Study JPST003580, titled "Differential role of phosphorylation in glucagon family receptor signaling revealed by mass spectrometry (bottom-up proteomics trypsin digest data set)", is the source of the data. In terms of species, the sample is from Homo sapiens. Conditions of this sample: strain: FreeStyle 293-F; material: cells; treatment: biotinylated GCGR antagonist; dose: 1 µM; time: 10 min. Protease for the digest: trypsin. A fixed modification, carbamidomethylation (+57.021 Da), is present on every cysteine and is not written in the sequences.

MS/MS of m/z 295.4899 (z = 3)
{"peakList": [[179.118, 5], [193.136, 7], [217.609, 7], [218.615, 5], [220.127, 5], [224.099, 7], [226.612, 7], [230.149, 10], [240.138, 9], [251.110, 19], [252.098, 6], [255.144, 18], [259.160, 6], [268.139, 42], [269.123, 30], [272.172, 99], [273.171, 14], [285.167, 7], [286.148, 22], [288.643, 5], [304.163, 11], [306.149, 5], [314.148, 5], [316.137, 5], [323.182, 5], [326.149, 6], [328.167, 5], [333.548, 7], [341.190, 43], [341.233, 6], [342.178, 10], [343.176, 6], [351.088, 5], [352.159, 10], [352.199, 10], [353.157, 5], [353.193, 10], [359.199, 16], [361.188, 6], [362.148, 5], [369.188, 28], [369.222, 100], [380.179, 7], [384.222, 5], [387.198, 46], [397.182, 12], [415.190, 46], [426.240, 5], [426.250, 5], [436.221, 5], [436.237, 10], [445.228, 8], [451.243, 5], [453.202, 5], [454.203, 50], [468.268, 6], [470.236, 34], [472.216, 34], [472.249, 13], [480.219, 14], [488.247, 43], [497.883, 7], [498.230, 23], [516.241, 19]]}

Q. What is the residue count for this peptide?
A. Number of residues: 7.

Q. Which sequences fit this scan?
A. ERETPPR
P(correct): 85%
Also possible: something unlisted, probability 15%

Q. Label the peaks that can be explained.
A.
mz,ion
272.172,y2
369.222,y3
286.148,b2
415.190,b3
516.241,b4
255.144,y2-17
352.199,y3-17
268.139,b2-18
269.123,b2-17
397.182,b3-18
498.230,b4-18
387.198,a3
488.247,a4

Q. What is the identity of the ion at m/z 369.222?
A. m/z 369.222 is identified as y3, representing the last 3 residues (PPR), charge 1+.

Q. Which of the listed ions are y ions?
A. y2 and y3.

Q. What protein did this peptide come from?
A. Splicing factor, proline- and glutamine-rich (SFPQ, P23246), residues 473 to 479.

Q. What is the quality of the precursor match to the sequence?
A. Theoretical m/z = 295.4910, thus error = -3.7 ppm.